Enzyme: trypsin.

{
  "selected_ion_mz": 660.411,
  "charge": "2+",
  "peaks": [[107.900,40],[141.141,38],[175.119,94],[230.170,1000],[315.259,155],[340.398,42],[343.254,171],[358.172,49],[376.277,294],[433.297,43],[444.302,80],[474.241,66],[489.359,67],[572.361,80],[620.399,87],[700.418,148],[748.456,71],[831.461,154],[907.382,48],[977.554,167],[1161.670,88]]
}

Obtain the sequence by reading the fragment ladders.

The precursor at m/z 660.411, charge 2+, has a neutral mass of 1318.807 Da.

y ladder, starting at 19.018 for water plus a proton, read from the C-terminus:
y1 376.277: +357.259 = K(+229.16)
y2 489.359: +113.082 = L/I
y3 620.399: +131.040 = M
y4 748.456: +128.057 = Q
y6 977.554: +229.098 = possibly Q + T
Spacing between the final y ion and MH+: 342.26 = L/I with the terminal +229.16

The b series goes from the N-terminus, and its starting value is a proton (1.007):
b1 343.254: +342.247 = L/I with the terminal +229.16
b2 444.302: +101.048 = T
b3 572.361: +128.059 = Q
b4 700.418: +128.057 = Q
b5 831.461: +131.043 = M
Remainder from the last b ion to MH+ minus water: 470.34 = possibly K(+229.16) + L/I

Matched to (tmt)-LTQQMIK(tmt), 1318.805 Da calc. Caveat: nothing in these steps tells L from I.

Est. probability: 0.99
Interpreted peaks:
m/z 230.17: cleaved tag
m/z 376.28: y1
m/z 343.25: b1
m/z 977.55: y6
m/z 315.26: a1
m/z 831.46: b5
m/z 700.42: b4
m/z 620.40: y3
m/z 444.30: b2
m/z 572.36: b3
m/z 748.46: y4
m/z 489.36: y2
m/z 358.17: TQQ internal